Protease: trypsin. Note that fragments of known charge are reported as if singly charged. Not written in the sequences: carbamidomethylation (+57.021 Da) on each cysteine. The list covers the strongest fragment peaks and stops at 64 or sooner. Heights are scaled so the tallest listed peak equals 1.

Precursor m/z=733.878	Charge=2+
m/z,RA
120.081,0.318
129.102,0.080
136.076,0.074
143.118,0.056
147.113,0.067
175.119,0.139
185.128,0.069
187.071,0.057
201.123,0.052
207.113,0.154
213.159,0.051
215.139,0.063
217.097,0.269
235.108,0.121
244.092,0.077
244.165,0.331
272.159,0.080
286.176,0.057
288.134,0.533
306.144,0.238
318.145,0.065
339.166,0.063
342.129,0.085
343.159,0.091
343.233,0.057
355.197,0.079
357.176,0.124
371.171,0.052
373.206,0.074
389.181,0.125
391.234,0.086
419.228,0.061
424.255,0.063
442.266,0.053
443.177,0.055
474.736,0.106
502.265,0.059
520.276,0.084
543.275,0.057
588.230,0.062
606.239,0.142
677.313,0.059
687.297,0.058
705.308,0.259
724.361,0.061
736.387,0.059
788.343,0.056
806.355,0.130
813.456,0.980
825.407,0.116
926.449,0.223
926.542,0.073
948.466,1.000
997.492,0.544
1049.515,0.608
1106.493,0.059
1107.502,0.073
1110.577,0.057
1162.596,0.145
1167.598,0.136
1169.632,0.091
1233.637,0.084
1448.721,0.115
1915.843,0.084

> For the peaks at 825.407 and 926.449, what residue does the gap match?
Difference 101.042, in line with threonine (T) (residue mass 101.048).

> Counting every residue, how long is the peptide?
14 residues.

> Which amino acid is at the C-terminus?
R, that is, arginine.

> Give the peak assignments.
175.119: y1 +R | 724.361: y6 | 825.407: y7 +T | 926.449: y8 +T | 997.492: y9 +A | 1110.577: y10 +I | 1167.598: y11 +G | 187.071: b2 +EG | 357.176: b4 +LG | 339.166: b4-18 | 272.159: a3 | 136.076: Y immonium

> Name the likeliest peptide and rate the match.
- EGLGIATTSVAEYR | high

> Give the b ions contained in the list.
b2 and b4.

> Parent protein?
Uncharacterized protein LOC104249386 isoform X1 (LOC104249386, A0A1U7YZG5, Nicotiana sylvestris), residues 181 to 194; number of other genes with the same peptide: 2.

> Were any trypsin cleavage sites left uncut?
None.